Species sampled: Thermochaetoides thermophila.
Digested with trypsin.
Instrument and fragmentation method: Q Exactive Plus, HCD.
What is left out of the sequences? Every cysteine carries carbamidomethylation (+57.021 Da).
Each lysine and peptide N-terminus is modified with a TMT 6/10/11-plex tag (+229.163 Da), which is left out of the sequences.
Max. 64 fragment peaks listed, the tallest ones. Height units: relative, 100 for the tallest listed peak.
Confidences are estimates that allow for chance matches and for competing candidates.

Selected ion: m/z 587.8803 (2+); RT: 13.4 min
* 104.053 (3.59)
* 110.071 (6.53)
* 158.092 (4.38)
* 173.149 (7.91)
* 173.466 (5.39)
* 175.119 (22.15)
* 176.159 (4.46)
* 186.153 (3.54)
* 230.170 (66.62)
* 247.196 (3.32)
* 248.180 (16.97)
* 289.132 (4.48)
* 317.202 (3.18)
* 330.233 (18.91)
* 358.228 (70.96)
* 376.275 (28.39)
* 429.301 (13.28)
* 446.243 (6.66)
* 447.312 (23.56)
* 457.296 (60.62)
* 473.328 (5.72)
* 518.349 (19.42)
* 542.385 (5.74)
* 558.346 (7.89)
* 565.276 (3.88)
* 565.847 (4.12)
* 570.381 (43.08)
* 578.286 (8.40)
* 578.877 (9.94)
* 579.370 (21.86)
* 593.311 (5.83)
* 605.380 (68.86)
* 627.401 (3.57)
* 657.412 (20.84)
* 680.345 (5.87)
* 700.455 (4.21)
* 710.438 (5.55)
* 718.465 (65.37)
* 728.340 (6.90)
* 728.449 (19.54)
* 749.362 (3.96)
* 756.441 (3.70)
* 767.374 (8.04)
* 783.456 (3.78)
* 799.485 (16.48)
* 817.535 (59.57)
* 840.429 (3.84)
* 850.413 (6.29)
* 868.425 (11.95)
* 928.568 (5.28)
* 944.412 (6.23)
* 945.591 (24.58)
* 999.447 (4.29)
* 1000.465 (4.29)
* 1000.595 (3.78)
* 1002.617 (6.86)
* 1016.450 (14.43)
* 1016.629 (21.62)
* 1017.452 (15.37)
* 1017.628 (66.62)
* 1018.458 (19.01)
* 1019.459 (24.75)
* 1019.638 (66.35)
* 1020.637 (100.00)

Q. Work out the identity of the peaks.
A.
230.170: whole tag
330.233: a1+
358.228: b1+
376.275: y1+
429.301: a2+
447.312: y2+
457.296: b2+
518.349: y3+
542.385: a3+
570.381: b3+
578.877: precursor-H2O++
579.370: precursor-NH3++
605.380: y4+
657.412: b4+
700.455: y5-H2O+
710.438: b5-H2O+
718.465: y5+
728.449: b5+
799.485: b6+
817.535: y6+

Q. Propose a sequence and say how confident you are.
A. QVISAAK
Estimated confidence: confident, 99%
Not ruled out: none
Likely interfering peptide: SEFSSTMR, charge 2, m/z 587.29; its peaks: y1+ 175.119, b2+ 446.243, b3+ 593.311, b4+ 680.345, y6+ 728.340, b5+ 767.374, b6+ 868.425